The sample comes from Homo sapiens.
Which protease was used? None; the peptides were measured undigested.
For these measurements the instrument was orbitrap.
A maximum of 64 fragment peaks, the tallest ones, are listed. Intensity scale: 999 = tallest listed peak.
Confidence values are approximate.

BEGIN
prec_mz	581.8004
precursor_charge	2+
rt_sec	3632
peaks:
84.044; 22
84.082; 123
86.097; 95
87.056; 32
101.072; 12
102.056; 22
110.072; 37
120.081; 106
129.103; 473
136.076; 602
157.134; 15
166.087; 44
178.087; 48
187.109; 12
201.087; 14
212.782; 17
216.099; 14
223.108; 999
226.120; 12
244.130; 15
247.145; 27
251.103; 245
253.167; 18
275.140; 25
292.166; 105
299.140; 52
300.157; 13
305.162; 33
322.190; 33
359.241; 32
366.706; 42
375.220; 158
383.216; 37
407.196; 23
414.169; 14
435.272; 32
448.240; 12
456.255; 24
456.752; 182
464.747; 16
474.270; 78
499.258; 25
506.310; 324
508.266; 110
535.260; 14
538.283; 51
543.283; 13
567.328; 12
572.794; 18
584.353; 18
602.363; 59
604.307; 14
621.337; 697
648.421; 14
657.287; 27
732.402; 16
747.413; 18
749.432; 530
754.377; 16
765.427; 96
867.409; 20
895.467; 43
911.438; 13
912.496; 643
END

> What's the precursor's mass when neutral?
Mass (neutral) 1161.586 Da, computed as (m/z − 1.00728) × 2.

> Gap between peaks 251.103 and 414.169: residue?
The spacing of 163.066 matches tyrosine (Y), whose residue mass is 163.063.

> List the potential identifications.
SYYKDALRF
Match confidence: 99%

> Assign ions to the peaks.
- y1, 166.087
- y2, 322.190
- y3, 435.272
- y4, 506.310
- y5, 621.337
- y6, 749.432
- y6++, 375.220
- y7, 912.496
- y7++, 456.752
- y8++, 538.283
- b2, 251.103
- b3, 414.169
- b5, 657.287
- b8++, 499.258
- y2-NH3, 305.162
- y5-NH3, 604.307
- y6-NH3, 732.402
- y6-NH3++, 366.706
- y7-NH3, 895.467
- y7-NH3++, 448.240
- a2, 223.108
- p-H2O++, 572.794
- KD internal, 244.130
- YK internal, 292.166
- DAL internal, 300.157
- YKD internal, 407.196
- DALR internal, 456.255
- Imm-K-NH3, 84.082
- Imm-L/I, 86.097
- Imm-F, 120.081
- Imm-Y, 136.076

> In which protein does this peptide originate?
26S proteasome non-ATPase regulatory subunit 13 (PSMD13, Q9UNM6), residues 171 to 179.

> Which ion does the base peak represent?
The signal at m/z 223.108 corresponds to a2, namely the first 2 residues (SY), charge 1+, minus CO.